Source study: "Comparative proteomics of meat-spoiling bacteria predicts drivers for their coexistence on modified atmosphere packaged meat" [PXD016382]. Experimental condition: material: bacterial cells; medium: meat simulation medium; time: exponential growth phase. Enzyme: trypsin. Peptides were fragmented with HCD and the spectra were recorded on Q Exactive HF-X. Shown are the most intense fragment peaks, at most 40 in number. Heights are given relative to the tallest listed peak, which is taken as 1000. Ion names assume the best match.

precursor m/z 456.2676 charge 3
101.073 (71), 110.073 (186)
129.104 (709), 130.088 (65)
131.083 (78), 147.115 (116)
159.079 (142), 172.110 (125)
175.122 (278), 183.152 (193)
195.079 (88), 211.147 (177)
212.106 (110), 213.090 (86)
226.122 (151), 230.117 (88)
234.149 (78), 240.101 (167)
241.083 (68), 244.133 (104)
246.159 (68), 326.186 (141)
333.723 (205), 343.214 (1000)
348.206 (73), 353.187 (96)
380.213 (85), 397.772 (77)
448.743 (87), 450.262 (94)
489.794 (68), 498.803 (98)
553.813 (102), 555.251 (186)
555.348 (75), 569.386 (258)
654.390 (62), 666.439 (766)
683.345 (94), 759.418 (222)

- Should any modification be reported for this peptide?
  Modifications to report: none.

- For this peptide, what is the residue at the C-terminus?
  Arginine [R].

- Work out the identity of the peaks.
  a1 101.073; y3++ 172.110; y1 175.122; int. PL-CO 183.152; int. PL 211.147; a2 230.117; b2-H2O 240.101; b2-NH3 241.083; int. DK 244.133; y2 246.159; y3-NH3 326.186; y6++ 333.723; y3 343.214; b3-H2O 353.187; y7++ 397.772; p-H2O+++ 450.262; y9-H2O++ 489.794; y9++ 498.803; b5-H2O 555.251; y10++ 555.348; y5 569.386; y6 666.439; b6-H2O 683.345

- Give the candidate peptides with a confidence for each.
  QELSDKPLLPAR
Estimated confidence: 99%

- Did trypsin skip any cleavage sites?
  Missed cleavages: none.

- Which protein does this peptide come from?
  Quinol oxidase subunit 2 (qoxA, A0A1D2L6J8, Brochothrix thermosphacta), residues 299 to 310.

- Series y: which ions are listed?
  y1, y2, y3, y5, y6, y7, y9 and y10.

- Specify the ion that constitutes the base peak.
  The ion y3 gives the peak at m/z 343.214; it corresponds to the last 3 residues (PAR), charge 1+.